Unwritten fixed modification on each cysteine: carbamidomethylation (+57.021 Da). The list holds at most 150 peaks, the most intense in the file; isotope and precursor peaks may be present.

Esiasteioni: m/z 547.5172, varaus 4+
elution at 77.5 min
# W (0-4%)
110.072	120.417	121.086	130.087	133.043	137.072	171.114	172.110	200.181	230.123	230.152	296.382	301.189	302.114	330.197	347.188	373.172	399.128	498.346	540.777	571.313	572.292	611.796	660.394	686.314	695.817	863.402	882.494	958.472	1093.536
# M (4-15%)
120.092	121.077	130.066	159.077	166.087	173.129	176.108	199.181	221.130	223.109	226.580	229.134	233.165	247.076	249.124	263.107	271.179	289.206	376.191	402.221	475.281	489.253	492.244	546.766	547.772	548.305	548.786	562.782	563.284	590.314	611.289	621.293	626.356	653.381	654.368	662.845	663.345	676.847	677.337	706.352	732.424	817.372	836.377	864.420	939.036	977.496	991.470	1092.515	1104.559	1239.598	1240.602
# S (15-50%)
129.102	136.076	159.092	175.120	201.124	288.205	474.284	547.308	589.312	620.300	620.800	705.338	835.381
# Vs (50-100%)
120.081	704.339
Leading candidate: FTKDEKDLFDIMDDWLR
Estimated probability: 99%
Monoisotopic mass: 2186.0354 Da | Matched intensity: 63% | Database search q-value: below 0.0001 | Protein match: Photosystem II D2 protein (psbD, P56761) | Position in protein: 8-24 | Organism: Arabidopsis thaliana | Measured neutral mass: 2186.040 Da | Residues whose order the peaks leave open: F1-T2, K3-D4, K6-D7
What each peak is:
imm. F: 120.08
imm. W: 159.09
y(1): 175.12
a(2): 221.13
y(3)-NH3^2: 229.13
internal TK: 230.15
internal MD: 247.08
b(2): 249.12
y(2)-NH3: 271.18
y(2): 288.21
y(2) 13C: 289.21
internal DW: 302.11
internal KDE: 373.17
internal DLF: 376.19
y(3): 474.28
b(8)^2: 489.25
b(4): 492.24
b(9)^2: 562.78
b(9)^2 13C: 563.28
y(4)-NH3: 572.29
y(4): 589.31
y(4) 13C: 590.31
b(10)-H2O^2: 611.29
b(10)-H2O^2 13C: 611.80
b(10)^2: 620.30
b(10)^2 13C: 620.80
b(5): 621.29
b(11)^2: 676.85
y(5): 704.34
y(5) 13C: 705.34
y(6)-H2O: 817.37
y(6): 835.38
y(6) 13C: 836.38
b(7): 864.42
b(8): 977.50
b(10): 1239.60
b(10) 13C: 1240.60

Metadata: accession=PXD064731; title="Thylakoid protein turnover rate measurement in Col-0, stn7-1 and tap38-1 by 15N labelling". Species sampled: Arabidopsis thaliana. Recorded for this sample: strain: Col-0; genotype: wild type; treatment: 15N metabolic labelling. The protein sample was treated with trypsin for digestion. For these measurements the instrument was Orbitrap Exploris 240 and fragmentation was done by HCD.